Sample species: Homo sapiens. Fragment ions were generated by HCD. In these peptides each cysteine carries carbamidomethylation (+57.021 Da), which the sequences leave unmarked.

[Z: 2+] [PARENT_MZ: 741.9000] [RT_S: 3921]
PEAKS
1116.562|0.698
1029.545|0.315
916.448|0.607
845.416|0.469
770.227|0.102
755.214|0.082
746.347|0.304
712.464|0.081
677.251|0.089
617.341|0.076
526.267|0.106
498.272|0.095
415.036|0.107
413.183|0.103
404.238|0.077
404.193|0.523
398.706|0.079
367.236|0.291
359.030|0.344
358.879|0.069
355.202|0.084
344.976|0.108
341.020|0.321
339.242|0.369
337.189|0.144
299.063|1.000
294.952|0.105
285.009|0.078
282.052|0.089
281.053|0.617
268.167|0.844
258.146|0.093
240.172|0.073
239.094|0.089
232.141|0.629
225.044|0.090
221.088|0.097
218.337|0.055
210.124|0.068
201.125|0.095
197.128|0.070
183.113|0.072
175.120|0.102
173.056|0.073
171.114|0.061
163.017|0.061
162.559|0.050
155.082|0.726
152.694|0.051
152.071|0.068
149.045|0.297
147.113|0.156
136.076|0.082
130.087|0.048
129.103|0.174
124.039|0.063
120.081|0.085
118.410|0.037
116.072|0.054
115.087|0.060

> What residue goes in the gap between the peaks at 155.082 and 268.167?
The difference is 113.085, which corresponds to leucine or isoleucine (L/I), residue mass 113.084.

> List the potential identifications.
- PGLVSIAVVQDGDGR (prob. 0.99)

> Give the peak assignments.
155.082	b2
171.114	internal GL
173.056	internal DG
175.120	y1
183.113	internal SI-H2O
201.125	internal SI
232.141	y2
240.172	a3
268.167	b3
339.242	a4
367.236	b4
404.193	y4
746.347	y7
845.416	y8
916.448	y9
1029.545	y10
1116.562	y11